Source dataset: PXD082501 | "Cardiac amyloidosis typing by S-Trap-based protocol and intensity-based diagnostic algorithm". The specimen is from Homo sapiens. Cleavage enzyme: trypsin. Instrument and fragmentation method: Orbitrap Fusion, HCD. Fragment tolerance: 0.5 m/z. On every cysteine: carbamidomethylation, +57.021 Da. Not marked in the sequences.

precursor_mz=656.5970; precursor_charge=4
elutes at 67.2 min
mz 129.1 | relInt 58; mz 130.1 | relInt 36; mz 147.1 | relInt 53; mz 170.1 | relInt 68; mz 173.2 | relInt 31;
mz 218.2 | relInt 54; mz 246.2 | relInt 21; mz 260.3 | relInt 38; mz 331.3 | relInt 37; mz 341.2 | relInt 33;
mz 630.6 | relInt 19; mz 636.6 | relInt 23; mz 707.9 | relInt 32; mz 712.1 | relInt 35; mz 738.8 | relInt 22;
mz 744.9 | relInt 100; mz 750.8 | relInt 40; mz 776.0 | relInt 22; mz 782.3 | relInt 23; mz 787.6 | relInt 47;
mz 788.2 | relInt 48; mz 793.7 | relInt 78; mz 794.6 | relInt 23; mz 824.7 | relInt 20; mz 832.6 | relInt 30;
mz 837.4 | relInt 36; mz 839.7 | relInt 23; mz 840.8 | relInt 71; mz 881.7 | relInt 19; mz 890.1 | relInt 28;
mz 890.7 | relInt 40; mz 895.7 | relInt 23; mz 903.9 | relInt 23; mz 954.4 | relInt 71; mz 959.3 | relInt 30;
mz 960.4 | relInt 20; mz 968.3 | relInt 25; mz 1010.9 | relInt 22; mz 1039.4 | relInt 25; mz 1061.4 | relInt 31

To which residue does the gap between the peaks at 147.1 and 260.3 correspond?
A gap of 113.2 fits leucine or isoleucine (L/I), residue mass 113.1.

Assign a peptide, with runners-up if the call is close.
NMEQTIKDLQHRLDEAEQIALK, probability 0.99

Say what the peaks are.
[(147.1, "y1 +K"), (260.3, "y2 +L"), (331.3, "y3 +A"), (712.1, "y12(2+)"), (776.0, "y13(2+) +Q"), (832.6, "y14(2+) +L"), (890.1, "y15(2+) +D"), (954.4, "y16(2+) +K"), (636.6, "y16(3+)"), (1010.9, "y17(2+) +I"), (1061.4, "y18(2+) +T"), (707.9, "y18(3+)"), (750.8, "y19(3+) +Q"), (793.7, "y20(3+) +E"), (837.4, "y21(3+) +M"), (246.2, "b2 +NM"), (129.1, "y1-H2O"), (630.6, "y16-H2O(3+)"), (738.8, "b12-H2O(2+)"), (218.2, "a2")]

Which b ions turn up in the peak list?
b2.

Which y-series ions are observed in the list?
y1, y2, y3, y12, y13, y14, y15, y16, y17, y18, y19, y20 and y21.

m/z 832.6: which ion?
mz=832.6; ion=y14(2+); description=the last 14 residues (LQHRLDEAEQIALK), charge 2+

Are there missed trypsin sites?
2 (after K7 and R12).